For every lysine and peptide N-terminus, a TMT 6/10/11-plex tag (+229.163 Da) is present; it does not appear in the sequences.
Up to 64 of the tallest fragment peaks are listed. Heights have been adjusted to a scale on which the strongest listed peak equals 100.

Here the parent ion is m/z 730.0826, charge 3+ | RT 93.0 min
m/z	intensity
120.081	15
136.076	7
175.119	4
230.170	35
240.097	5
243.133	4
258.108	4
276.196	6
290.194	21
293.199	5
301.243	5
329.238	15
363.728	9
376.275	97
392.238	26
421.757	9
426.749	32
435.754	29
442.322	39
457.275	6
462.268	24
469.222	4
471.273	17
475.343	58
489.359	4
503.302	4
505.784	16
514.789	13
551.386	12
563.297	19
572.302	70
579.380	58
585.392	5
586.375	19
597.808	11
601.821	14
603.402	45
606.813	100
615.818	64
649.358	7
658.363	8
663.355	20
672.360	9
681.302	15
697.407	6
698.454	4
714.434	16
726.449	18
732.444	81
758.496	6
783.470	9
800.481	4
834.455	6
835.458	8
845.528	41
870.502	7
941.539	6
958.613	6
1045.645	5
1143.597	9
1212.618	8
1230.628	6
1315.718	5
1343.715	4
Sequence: VLHFGSASDSLIEQVK
Match probability: 0.99
PTMs: only the fixed ones; Chemical formula: C93[13C]8H164N22[15N]2O29; Theoretical neutral mass: 2187.2305 Da; Cleavages seen: 15 of 15; Observed mass: 2187.226 Da; Residues whose order the peaks leave open: none
Fragment ions:
ion	m/z
b10-H2O^2	606.81
y1	376.28
y4	732.44
b9^2	572.30
b10^2	615.82
y2	475.34
b3	579.38
y3	603.40
y5	845.53
b2	442.32
tag ion	230.17
b6-H2O^2	426.75
b6^2	435.75
b5^2	392.24
b7-H2O^2	462.27
b3^2	290.19
b11-H2O^2	663.36
y3-NH3	586.38
b9-H2O^2	563.30
b4	726.45
b7^2	471.27
y4-H2O	714.43
b8-H2O^2	505.78
b1	329.24
Imm-F	120.08
b8^2	514.79
a3	551.39
b5	783.47
b4^2	363.73
b9	1143.60
b11^2	672.36
b10-H2O	1212.62
b6	870.50
y6	958.61
b10	1230.63
b7	941.54
int. EQ-H2O	240.10
y7	1045.65
y3-H2O	585.39
a11	1315.72
a1	301.24
b11	1343.72
a4	698.45
int. IE	243.13
int. EQ	258.11

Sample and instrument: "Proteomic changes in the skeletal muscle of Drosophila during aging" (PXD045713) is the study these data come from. The analysed material came from Drosophila melanogaster. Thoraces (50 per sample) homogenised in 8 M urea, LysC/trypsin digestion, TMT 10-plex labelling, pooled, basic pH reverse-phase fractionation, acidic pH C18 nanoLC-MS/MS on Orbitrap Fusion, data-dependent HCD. Sample details: run type: fraction series; strain: w1118; material: thorax (skeletal muscle), male; mixed conditions: age 1 week and 8 weeks; fraction: 2. Proteolytic enzyme: trypsin. Instrument: Orbitrap Fusion; fragmentation: HCD.